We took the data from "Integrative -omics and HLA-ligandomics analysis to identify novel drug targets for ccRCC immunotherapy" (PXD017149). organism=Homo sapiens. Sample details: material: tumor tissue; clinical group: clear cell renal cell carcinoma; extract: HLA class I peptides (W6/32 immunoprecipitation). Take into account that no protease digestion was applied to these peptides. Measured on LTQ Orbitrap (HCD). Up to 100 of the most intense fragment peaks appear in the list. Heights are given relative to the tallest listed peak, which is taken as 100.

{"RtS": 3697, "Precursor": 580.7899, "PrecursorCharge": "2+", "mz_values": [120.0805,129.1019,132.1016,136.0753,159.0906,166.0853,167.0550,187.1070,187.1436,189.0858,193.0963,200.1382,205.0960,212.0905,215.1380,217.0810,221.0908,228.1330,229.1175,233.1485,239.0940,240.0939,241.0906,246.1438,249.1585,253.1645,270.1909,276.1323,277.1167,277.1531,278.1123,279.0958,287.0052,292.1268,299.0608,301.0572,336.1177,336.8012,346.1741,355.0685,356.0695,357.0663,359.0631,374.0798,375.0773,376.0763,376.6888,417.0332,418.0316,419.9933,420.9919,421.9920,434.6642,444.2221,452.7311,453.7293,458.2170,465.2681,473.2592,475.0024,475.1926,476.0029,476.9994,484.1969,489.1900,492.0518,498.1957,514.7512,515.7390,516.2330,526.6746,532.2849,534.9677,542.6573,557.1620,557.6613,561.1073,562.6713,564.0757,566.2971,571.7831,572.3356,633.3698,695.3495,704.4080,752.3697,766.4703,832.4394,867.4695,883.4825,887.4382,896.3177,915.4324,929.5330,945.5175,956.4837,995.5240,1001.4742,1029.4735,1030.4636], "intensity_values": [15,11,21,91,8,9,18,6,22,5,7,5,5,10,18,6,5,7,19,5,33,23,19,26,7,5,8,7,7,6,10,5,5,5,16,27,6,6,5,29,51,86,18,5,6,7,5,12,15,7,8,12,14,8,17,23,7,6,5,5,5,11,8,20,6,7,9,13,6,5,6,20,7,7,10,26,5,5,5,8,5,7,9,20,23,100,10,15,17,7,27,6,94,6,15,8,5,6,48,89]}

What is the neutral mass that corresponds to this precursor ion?
Multiplying (m/z − 1.00728) by 2 gives a neutral mass of 1159.565 Da.

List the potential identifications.
IRFDYGYNL
P(correct): 0.99

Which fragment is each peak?
- 132.10: y1
- 246.14: y2
- 270.19: b2
- 532.28: b4
- 695.35: b5
- 752.37: b6
- 376.69: b6^2
- 915.43: b7
- 458.22: b7^2
- 1029.47: b8
- 228.13: y2-18
- 229.12: y2-17
- 1030.46: y8-17
- 253.16: b2-17
- 887.44: a7
- 1001.47: a8
- 571.78: prec-18^2
- 336.12: int(DYG)
- 498.20: int(YGYN)
- 120.08: imm F
- 136.08: imm Y